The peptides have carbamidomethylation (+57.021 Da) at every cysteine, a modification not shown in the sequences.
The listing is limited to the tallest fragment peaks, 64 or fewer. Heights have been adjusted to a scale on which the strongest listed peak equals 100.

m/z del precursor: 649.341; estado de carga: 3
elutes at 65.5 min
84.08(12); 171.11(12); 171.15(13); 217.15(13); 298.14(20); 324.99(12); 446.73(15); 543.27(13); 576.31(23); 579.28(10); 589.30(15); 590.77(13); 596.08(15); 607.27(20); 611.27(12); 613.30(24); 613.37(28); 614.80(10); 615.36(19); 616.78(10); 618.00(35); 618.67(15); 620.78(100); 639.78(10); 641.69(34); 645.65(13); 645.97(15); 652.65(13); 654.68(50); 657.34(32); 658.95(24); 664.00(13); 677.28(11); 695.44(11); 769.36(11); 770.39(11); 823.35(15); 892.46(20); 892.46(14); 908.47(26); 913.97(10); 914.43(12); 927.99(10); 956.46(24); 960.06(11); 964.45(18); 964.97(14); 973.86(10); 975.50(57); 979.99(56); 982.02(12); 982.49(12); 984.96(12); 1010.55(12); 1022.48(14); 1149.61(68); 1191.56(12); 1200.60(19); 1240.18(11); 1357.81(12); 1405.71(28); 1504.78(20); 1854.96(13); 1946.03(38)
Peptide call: LGATVVTLNANPDGLFTSR 90%
Modified residues: none; Elemental formula: C85H140N24O28; Calculated monoisotopic mass: 1945.0269 Da; Matched intensity: 13%; Backbone bonds with an ion: 5 of 18; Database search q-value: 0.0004; Protein match: Phosphomannomutase/phosphoglucomutase (CPM_0370, A0A1N5SY71); Residues: 197-215; Organism: Cuniculiplasma divulgatum
Identified fragments:
171.11 → b2
446.73 → y8++
892.46 → y8
908.47 → y18-NH3++
1191.56 → y11
1405.71 → y13
1504.78 → y14
1946.03 → precursor

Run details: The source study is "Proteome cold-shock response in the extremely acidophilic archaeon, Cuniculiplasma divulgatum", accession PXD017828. Source species: Cuniculiplasma divulgatum. Sample details: strain: S5 (JCM 30642T); material: cells; medium: modified DSMZ medium 88. The proteins were cleaved with trypsin.